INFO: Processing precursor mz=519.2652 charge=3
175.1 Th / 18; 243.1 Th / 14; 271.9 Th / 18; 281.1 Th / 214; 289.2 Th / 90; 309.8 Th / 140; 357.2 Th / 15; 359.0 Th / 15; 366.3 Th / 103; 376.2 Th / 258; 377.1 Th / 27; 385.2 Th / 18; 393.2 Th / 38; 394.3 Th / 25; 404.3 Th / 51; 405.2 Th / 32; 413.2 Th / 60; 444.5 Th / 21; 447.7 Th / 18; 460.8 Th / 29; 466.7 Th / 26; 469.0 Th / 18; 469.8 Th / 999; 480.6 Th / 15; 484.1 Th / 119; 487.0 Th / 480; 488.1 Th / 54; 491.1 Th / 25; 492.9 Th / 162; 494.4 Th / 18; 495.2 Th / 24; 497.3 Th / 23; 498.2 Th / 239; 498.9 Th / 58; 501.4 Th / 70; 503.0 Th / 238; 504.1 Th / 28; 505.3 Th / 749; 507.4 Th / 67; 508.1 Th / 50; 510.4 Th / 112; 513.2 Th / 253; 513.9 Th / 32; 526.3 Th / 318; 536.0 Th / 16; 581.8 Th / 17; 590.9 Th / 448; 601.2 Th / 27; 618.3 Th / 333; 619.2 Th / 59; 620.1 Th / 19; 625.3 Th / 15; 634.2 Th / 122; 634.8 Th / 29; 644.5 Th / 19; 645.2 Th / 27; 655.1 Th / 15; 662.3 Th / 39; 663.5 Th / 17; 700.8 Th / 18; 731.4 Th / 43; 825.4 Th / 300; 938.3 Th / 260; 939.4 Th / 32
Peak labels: [(289.2, "y2 +NR"), (376.2, "y3 +S"), (505.3, "y4 +E"), (618.3, "y5 +L"), (309.8, "y5++"), (731.4, "y6 +L"), (366.3, "y6++"), (662.3, "b4"), (825.4, "b5 +Y"), (413.2, "b5++"), (938.3, "b6 +L"), (469.8, "b6++"), (526.3, "b7++ +L"), (590.9, "b8++ +E"), (634.2, "b9++ +S"), (404.3, "b5-H2O++"), (460.8, "b6-H2O++"), (513.2, "prec-H2O+++"), (377.1, "y3 isotope"), (619.2, "y5 isotope"), (663.5, "b4 isotope"), (939.4, "b6 isotope")]
Candidate: [TMT6plex]-EESSYLLESNR
Certainty: 0.99
Chemical formula: C63[13C]4H107N16[15N]O25
Monoisotopic mass: 1554.7729 Da
Error: +0.6 ppm
Explained intensity: 65%
Protein: Protein RUFY3 (Rufy3, Q9D394)
Protein positions: 318-328
Measured neutral mass: 1554.774 Da
Order not shown by the fragments: E1-S4, N10-R11

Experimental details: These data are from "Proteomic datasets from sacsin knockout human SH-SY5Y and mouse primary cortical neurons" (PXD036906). Sample source (organism): Mus musculus. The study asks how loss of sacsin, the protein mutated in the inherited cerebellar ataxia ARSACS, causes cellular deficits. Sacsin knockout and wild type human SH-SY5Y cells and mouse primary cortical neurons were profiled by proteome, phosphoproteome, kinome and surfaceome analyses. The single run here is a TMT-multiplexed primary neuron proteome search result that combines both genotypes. Proteins were subjected to digestion with trypsin. Fragmentation mode: CID. The fragment scans are low resolution (about ±0.5 m/z).